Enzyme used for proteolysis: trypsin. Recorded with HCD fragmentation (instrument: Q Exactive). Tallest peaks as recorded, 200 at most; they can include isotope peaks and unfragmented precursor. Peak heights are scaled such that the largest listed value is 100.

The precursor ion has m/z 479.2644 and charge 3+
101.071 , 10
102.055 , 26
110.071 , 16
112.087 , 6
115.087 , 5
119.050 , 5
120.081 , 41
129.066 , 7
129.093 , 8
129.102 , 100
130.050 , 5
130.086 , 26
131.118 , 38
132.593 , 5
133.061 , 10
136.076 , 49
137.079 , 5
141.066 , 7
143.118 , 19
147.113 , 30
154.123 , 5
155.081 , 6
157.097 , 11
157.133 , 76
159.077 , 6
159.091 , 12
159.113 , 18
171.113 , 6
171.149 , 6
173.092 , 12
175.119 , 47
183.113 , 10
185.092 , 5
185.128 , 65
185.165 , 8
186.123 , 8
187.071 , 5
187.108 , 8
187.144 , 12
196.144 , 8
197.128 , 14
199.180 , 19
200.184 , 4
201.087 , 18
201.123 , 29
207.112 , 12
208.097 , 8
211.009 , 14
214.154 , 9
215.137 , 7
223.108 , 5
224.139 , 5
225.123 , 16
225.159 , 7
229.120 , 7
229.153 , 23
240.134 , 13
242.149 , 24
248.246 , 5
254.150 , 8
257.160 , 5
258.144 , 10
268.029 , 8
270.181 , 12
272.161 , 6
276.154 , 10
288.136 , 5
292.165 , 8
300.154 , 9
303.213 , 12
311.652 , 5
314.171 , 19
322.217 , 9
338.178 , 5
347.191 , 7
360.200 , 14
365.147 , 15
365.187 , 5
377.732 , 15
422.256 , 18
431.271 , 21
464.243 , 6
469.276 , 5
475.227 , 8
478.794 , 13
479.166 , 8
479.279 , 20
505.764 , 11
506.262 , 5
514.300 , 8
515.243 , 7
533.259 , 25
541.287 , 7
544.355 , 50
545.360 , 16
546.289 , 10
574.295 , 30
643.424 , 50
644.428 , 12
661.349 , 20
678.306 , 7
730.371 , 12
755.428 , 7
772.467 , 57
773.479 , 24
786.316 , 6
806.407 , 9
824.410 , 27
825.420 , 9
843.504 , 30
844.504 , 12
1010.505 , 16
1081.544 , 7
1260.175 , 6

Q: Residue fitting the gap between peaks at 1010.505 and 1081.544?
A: Difference 71.039, in line with alanine (A) (residue mass 71.037).

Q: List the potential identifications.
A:
  LQLASVYKGEAEK	very high

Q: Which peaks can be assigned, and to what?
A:
101.07: imm Q
102.06: imm E
129.10: y1-H2O
130.09: y1-NH3
136.08: imm Y
137.08: imm Y 13C
147.11: y1
214.15: a2
224.14: b2-H2O
225.12: b2-NH3
242.15: b2
258.14: y2-H2O
276.15: y2
347.19: y3
505.76: y9^2+
506.26: y9^2+ 13C
515.24: y5-H2O
533.26: y5
541.29: y10^2+
661.35: y6
806.41: y7-H2O
824.41: y7
825.42: y7 13C
1010.51: y9
1081.54: y10

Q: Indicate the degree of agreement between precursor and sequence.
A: Calculated m/z: 479.2646; error: -0.3 ppm.

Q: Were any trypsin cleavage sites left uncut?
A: Yes, 1; the enzyme did not cut after K8.